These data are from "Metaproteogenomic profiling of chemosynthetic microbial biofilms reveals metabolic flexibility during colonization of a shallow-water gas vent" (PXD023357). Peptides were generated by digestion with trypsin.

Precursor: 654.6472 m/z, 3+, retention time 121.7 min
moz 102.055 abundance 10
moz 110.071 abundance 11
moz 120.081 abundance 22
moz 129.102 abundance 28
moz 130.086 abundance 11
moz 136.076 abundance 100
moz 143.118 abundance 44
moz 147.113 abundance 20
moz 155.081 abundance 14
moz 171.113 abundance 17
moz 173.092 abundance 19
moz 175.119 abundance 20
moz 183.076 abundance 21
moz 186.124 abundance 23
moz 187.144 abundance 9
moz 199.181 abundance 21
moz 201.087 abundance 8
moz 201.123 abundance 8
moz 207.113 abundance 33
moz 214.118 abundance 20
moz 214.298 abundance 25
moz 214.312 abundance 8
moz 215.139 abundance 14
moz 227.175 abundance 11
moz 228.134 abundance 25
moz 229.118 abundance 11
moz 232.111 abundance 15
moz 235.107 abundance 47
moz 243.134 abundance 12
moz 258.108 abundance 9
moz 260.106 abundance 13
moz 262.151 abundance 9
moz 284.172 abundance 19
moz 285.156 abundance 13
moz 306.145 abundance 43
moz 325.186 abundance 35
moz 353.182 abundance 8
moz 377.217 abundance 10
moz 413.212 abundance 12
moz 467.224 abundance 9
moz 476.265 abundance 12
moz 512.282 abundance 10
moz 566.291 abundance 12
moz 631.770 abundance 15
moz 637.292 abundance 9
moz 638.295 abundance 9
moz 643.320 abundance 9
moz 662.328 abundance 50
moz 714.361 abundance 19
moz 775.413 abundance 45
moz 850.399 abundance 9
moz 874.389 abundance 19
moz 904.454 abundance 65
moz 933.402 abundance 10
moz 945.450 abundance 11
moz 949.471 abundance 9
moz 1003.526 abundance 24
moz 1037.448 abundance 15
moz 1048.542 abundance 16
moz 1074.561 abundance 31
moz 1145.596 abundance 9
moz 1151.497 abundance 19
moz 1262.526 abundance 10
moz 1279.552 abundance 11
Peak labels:
147.113 y1
284.172 y2
413.212 y3
207.113 y3^2
512.282 y4
643.320 y5
714.361 y6
874.389 y7
1037.448 y8
1151.497 y9
1279.552 y10
201.087 b2
258.108 b3
129.102 y1-H2O
130.086 y1-NH3
1262.526 y10-NH3
631.770 y10-NH3^2
183.076 b2-H2O
353.182 b4-H2O
467.224 b5-H2O
566.291 b6-H2O
102.055 a1
173.092 a2
285.156 internal GIN
110.071 Imm-H
136.076 Imm-Y
Proposed sequence: EAGINVVQNYC[Carbamidomethyl]AMVEHK (confidence 0.99)
PTMs: carbamidomethylation on C11
Theoretical neutral mass: 1960.9135 Da
Mass error: +3.2 ppm
Cleavages seen: 12 of 16
Observed mass: 1960.920 Da
Order not shown by the fragments: E1-A2, I4-V7